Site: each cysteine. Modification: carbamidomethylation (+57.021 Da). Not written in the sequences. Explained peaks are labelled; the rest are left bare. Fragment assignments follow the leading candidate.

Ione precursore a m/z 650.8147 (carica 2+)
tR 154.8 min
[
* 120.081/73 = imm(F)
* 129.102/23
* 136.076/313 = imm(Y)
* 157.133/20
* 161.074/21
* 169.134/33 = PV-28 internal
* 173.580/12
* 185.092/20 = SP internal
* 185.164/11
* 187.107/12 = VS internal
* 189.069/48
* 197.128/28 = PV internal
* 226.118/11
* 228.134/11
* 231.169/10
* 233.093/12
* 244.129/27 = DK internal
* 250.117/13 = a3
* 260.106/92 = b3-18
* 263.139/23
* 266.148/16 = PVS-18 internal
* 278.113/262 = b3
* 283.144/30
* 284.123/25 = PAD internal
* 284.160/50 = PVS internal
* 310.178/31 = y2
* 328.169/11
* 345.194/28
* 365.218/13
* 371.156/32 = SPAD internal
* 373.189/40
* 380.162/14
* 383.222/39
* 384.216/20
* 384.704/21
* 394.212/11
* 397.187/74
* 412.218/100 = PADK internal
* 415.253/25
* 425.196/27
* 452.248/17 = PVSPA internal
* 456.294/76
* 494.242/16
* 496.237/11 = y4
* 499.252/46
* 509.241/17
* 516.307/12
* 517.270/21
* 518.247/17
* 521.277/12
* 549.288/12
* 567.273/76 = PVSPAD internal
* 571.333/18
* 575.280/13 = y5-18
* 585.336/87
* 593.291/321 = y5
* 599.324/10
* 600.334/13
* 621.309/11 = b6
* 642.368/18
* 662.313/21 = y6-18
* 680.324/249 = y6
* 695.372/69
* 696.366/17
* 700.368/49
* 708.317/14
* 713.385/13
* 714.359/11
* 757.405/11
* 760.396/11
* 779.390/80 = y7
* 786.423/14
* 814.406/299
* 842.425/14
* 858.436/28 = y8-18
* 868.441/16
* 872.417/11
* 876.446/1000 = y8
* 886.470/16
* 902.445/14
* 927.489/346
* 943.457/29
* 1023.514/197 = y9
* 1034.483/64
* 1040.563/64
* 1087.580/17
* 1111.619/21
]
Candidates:
- GGYFPVSPADKY (prob. 0.99)
PTMs: none
Molecular formula: C62H85N13O18
Error: +1.0 ppm
Matched intensity: 61%
Bond coverage: 7 of 11
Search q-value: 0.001
Termini: one end was not made by the enzyme

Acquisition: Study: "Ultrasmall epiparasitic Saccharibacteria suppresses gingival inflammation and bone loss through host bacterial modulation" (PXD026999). The biological material was derived from Schaalia odontolytica. Recorded for this sample: material: cell wall; medium: brain heart infusion (BHI) broth; time: 24 h growth; extract: mutanolysin-released cell wall proteins. Proteins were digested with trypsin. Data acquired on Orbitrap Fusion.